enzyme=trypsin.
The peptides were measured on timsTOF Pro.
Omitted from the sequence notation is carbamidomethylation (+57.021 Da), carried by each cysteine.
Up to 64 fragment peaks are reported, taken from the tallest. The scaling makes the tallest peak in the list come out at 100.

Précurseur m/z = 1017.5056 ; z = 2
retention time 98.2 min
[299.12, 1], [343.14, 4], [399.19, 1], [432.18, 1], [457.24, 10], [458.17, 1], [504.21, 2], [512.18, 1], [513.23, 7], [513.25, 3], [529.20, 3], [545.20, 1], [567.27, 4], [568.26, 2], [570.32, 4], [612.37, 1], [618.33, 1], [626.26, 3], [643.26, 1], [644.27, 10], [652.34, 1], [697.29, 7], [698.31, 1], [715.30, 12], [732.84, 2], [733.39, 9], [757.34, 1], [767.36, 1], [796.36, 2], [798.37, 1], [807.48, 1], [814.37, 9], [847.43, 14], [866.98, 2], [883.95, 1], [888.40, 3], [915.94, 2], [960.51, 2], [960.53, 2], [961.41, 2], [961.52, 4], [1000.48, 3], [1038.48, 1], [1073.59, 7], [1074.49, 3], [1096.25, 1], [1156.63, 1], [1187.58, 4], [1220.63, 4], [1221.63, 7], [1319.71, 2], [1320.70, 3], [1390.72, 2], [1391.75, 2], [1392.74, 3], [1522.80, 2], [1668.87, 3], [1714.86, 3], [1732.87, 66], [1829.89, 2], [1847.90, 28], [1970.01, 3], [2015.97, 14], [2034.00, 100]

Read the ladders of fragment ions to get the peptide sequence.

The 2+ precursor at m/z 1017.5056 corresponds to a neutral mass of 2032.997 Da.

Take water plus a proton (19.018) as the start and read the y series from the C-terminus:
y? 457.24: +438.22 = an unresolved gap
y? 570.32: +113.08 = L/I
y? 733.39: +163.07 = Y
y? 847.43: +114.04 = N
y? 960.51: +113.08 = L/I
y? 1073.59: +113.08 = L/I
y? 1220.63: +147.04 = M(+15.99)
y? 1319.71: +99.08 = V
y? 1732.87: +413.16 = an unresolved gap
y? 1847.90: +115.03 = D
Between the last y ion and the whole peptide (MH+): 186.10 = maybe S + V; order not shown

Start at 1.007 (a proton) and follow the b series from the N-terminus:
b? 399.19: +398.18 = an unresolved gap
b? 513.23: +114.04 = N
b? 644.27: +131.04 = M
b? 715.30: +71.03 = A
b? 814.37: +99.07 = V
b? 961.41: +147.04 = M(+15.99)
b? 1074.49: +113.08 = L/I
b? 1187.58: +113.09 = L/I

Joining the ladders at b 399.19 and y 1732.87: 97.05 = P

From these steps alone: {186.10}DPNMAVM(+15.99)LLNYL{438.22}. L is written for L/I.

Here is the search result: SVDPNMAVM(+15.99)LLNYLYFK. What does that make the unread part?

- SV: calculated 186.100, observed 186.10
- YFK: calculated 438.227, observed 438.22
Peptide mass: 2033.000 Da (calculated).

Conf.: 0.99
Annotation:
* 2034.00 = p
* 1732.87 = y14
* 1847.90 = y15
* 847.43 = y6
* 715.30 = b7
* 457.24 = y3
* 644.27 = b6
* 814.37 = b8
* 733.39 = y5
* 513.23 = b5
* 697.29 = b7-H2O
* 1073.59 = y8
* 570.32 = y4
* 1220.63 = y9
* 343.14 = int(PNM)
* 1187.58 = b11
* 626.26 = b6-H2O
* 1320.70 = y10 isotope
* 1074.49 = b10
* 1668.87 = y14-CH4SO
* 513.25 = int(PNMAV)
* 915.94 = y15-NH3++
* 960.51 = y7
* 1829.89 = y15-H2O
* 1319.71 = y10
* 796.36 = b8-H2O
* 1390.72 = y11
* 961.41 = b9
* 458.17 = int(DPNM)
* 1156.63 = y9-CH4SO
* 399.19 = b4